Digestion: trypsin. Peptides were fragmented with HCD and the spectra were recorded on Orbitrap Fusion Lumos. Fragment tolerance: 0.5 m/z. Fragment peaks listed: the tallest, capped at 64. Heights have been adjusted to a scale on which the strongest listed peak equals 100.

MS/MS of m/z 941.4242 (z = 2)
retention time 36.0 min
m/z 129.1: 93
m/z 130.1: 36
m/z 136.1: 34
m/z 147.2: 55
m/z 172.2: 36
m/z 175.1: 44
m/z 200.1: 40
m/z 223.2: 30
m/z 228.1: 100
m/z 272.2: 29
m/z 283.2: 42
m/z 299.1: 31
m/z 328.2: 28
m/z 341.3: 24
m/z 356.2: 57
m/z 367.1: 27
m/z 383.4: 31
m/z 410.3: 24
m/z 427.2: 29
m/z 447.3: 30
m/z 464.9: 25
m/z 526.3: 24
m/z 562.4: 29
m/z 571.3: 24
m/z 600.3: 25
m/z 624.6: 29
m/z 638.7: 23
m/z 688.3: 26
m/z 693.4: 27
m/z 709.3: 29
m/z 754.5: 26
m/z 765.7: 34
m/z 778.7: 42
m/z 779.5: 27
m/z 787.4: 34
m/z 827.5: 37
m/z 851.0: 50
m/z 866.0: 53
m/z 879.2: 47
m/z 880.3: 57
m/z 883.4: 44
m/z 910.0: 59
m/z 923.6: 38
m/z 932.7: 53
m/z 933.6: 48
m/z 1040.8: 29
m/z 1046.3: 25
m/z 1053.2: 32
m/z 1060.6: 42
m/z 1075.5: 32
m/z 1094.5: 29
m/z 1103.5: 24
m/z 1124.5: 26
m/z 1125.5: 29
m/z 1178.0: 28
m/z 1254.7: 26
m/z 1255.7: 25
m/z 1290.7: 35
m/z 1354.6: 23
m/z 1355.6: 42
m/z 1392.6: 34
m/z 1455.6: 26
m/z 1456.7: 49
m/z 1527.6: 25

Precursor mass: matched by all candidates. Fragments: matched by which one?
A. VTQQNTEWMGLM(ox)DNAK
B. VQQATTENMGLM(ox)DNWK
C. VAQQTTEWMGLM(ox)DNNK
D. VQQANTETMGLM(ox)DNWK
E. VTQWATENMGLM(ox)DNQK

B, peptide VQQATTENMGLM(ox)DNWK. How many b and y ions match? 3 for A, 13 for B, 9 for C, 11 for D and 1 for E.

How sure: 95%
What each peak is: y1-H2O (129.1); y1 (147.2); a2 (200.1); b2 (228.1); a3 (328.2); b3 (356.2); b4-NH3 (410.3); b4 (427.2); y3 (447.3); y4 (562.4); y5 (709.3); prec-H2O(2+) (932.7); b10 (1060.6); y9 (1124.5); y11 (1354.6); y12 (1455.6)